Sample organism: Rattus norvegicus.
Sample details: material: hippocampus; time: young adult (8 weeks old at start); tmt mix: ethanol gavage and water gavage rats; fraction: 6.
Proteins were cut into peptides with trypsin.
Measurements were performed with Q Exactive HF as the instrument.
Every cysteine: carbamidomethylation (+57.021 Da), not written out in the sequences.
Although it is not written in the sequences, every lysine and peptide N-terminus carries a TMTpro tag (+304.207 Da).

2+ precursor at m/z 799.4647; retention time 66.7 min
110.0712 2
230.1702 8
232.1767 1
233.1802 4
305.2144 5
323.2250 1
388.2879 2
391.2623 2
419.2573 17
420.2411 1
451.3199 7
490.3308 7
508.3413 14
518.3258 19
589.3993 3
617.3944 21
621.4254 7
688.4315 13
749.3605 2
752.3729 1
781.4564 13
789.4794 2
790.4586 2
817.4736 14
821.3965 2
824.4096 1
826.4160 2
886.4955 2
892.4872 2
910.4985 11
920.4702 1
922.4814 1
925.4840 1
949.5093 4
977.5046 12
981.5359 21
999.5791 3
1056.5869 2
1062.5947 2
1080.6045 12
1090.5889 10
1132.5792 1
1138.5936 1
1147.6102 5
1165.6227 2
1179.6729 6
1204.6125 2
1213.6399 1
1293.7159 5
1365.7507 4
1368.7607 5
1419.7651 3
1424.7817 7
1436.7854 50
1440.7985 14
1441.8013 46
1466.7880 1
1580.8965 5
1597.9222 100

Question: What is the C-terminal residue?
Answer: K, lysine.

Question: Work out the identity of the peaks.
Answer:
451.3199  y1+
508.3413  y2+
621.4254  y3+
781.4564  y4+
910.4985  y5+
981.5359  y6+
1080.6045  y7+
1179.6729  y8+
419.2573  b1+
518.3258  b2+
617.3944  b3+
688.4315  b4+
817.4736  b5+
977.5046  b6+
1090.5889  b7+
1147.6102  b8+
892.4872  y5-H2O+
1062.5947  y7-H2O+
391.2623  a1+
490.3308  a2+
589.3993  a3+
789.4794  a5+
949.5093  a6+
790.4586  parent-H2O++
1597.9222  parent+
305.2144  cleaved tag

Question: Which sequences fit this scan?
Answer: NVVAECLGK - almost certain, 99%